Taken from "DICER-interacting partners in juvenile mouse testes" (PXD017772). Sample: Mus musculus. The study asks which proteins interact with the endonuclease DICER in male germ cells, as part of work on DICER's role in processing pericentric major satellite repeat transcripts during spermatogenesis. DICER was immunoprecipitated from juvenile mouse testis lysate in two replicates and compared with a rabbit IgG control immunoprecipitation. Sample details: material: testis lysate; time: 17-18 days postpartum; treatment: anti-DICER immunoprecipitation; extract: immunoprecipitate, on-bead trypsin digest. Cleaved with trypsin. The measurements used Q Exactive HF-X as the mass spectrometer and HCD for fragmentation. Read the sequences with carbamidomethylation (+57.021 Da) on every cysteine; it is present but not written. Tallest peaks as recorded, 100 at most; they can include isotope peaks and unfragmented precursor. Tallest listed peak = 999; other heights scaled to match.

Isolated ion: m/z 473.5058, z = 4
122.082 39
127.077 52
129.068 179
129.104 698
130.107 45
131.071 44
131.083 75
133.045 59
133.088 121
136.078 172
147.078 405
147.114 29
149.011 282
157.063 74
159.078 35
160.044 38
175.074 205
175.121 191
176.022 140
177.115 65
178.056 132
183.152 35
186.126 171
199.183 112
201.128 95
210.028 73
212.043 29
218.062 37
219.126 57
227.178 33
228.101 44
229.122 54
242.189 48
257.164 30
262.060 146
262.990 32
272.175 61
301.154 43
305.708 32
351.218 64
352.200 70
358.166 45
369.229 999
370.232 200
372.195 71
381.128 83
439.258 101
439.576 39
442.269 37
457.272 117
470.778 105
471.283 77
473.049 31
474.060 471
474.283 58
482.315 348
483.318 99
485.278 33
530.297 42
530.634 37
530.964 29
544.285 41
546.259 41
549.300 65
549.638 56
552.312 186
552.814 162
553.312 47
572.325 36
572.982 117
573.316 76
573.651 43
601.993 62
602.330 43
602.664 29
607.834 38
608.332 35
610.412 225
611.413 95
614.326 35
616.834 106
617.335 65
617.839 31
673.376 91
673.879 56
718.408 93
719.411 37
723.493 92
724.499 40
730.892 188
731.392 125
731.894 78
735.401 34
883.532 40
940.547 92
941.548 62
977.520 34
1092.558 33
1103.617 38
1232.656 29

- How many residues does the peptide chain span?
  17 residues in total.

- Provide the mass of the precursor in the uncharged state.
  1889.994 Da [(m/z − 1.00728) × 4].

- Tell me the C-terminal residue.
  Arginine [R].

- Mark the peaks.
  {"175.121": "y1+", "272.175": "y2+", "369.229": "y3+", "482.315": "y4+", "610.412": "y5+", "305.708": "y5++", "723.493": "y6+", "883.532": "y7+", "442.269": "y7++", "940.547": "y8+", "470.778": "y8++", "1103.617": "y9+", "552.312": "y9++", "1232.656": "y10+", "616.834": "y10++", "673.376": "y11++", "730.892": "y12++", "530.297": "y13+++", "549.300": "y14+++", "572.982": "y15+++", "601.993": "y16+++", "175.074": "b2+", "546.259": "b6+", "351.218": "y3-H2O+", "352.200": "y3-NH3+", "607.834": "y10-H2O++", "157.063": "b2-H2O+", "228.101": "b3-H2O+", "147.078": "a2+", "129.068": "internal AG", "131.083": "internal SA-CO", "159.078": "internal SA", "186.126": "internal GK", "201.128": "internal DL-CO", "218.062": "internal GC", "229.122": "internal DL", "242.189": "internal LK", "257.164": "internal AGK", "301.154": "internal GKD", "358.166": "internal DLE", "372.195": "internal AGKD", "381.128": "internal YGC", "133.045": "immonium C(cam)", "136.078": "immonium Y", "370.232": "y3+ 13C", "471.283": "y8++ 13C", "483.318": "y4+ 13C", "530.634": "y13+++ 13C", "530.964": "y13+++ 13C2", "549.638": "y14+++ 13C", "552.814": "y9++ 13C", "553.312": "y9++ 13C2", "573.316": "y15+++ 13C", "573.651": "y15+++ 13C2", "602.330": "y16+++ 13C", "602.664": "y16+++ 13C2", "608.332": "y10-H2O++ 13C", "611.413": "y5+ 13C", "617.335": "y10++ 13C", "617.839": "y10++ 13C2", "673.879": "y11++ 13C", "724.499": "y6+ 13C", "731.392": "y12++ 13C", "731.894": "y12++ 13C2", "941.548": "y8+ 13C"}

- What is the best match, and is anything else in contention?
    SSAGKDLEYGCLKIPPR	90%

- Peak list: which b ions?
  b2 and b6.

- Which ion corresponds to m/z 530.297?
  The peak at m/z 530.297 is assigned to y13+++, which represents the last 13 residues (KDLEYGCLKIPPR), charge 3+.